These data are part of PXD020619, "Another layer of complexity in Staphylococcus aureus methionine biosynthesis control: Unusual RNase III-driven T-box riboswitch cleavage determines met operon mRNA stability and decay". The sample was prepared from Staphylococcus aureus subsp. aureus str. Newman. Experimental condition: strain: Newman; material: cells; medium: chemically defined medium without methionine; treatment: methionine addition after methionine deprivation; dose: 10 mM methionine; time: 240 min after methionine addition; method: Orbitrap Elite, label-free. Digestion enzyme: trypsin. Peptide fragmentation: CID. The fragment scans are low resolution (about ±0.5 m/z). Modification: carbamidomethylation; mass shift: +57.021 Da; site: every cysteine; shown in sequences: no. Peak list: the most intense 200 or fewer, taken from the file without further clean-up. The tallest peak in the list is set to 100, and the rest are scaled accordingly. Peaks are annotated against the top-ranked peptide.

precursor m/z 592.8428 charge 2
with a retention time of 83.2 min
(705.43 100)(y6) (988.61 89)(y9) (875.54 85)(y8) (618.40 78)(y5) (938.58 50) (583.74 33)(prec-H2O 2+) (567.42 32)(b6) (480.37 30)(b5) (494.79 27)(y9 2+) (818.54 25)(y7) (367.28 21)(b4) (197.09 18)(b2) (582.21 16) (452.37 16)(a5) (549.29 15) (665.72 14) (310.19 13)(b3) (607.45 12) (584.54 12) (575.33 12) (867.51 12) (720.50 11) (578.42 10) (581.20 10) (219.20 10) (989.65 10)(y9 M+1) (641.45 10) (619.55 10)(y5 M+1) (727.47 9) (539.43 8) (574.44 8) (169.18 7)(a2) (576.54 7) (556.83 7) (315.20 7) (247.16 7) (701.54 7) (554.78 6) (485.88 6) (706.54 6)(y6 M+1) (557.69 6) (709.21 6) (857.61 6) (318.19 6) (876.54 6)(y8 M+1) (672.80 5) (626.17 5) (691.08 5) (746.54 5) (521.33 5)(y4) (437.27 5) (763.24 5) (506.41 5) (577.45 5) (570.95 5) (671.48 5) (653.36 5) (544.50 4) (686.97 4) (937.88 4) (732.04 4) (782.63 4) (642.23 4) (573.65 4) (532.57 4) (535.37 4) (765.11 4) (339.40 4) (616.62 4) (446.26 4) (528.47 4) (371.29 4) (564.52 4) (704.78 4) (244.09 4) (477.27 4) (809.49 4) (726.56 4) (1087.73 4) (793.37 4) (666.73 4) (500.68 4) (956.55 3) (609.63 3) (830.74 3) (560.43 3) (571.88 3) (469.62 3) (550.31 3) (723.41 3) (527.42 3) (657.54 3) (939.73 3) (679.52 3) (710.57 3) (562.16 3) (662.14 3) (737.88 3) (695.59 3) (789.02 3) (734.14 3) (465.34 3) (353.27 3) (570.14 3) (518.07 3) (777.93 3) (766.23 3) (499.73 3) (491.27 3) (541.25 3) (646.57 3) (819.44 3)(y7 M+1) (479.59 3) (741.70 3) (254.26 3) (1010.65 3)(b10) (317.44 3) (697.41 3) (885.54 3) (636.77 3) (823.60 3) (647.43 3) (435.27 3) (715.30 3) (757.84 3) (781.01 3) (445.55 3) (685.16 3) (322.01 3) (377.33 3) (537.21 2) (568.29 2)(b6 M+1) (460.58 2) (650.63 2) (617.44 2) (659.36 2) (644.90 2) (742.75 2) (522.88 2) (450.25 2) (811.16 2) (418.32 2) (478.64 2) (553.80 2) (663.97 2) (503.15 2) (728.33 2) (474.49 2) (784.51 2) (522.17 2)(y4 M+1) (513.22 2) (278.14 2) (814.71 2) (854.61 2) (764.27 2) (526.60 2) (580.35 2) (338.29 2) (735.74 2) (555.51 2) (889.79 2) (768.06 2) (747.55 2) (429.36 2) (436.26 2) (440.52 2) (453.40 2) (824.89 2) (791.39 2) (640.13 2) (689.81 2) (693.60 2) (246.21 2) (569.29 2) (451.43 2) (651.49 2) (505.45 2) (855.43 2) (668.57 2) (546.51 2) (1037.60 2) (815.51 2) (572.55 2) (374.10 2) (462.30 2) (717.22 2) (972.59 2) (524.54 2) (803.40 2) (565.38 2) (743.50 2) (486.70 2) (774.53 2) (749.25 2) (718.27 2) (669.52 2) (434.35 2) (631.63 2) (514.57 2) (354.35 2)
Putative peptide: PVIGLSPFQAR (firm, 99%)
Formula: C55H89N15O14
Monoisotopic mass: 1183.6713 Da
Precursor mass error: -0.2 ppm
From protein: Succinate--CoA ligase [ADP-forming] subunit beta (sucC, A6QGE5)
Taxon: Staphylococcus aureus
Specificity: one end was not made by the enzyme
Stretches of unproven order: P1-V2, F8-A10